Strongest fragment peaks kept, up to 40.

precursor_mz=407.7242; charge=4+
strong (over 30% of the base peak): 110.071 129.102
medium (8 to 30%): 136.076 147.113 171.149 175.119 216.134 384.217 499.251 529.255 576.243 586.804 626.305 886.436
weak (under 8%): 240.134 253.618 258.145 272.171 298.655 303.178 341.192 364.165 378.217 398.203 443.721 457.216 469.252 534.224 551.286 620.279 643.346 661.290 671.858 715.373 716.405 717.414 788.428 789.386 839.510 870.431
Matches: {"VVSGIASKPKQDDAGR": 0.99}
Mods: none | Chemical formula: C68H118N22O24 | Calculated monoisotopic mass: 1626.8689 Da | Intensity explained: 34% | Cleavages seen: 10 of 15 | Source protein: Disks large-associated protein 5 (DLGAP5, Q15398) | Location: 554-569 | Measured neutral mass: 1626.868 Da | Order taken from the database: S7-K8, Q11-D13, A14-G15
Fragment ions: a2 (171.149), y1 (175.119), internal SGI-H2O (240.134), internal SGI (258.145), y3 (303.178), y8^2 (443.721), y9-NH3^2 (499.251), y10^2 (551.286), y11^2 (586.804), y12^2 (643.346), y6 (661.290), y13^2 (671.858), y14^2 (715.373), y7 (789.386), y8 (886.436)

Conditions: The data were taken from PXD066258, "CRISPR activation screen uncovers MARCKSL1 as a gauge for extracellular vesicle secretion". The sample analysed here came from Homo sapiens. Digestion protease: trypsin. Fragmentation technique: HCD.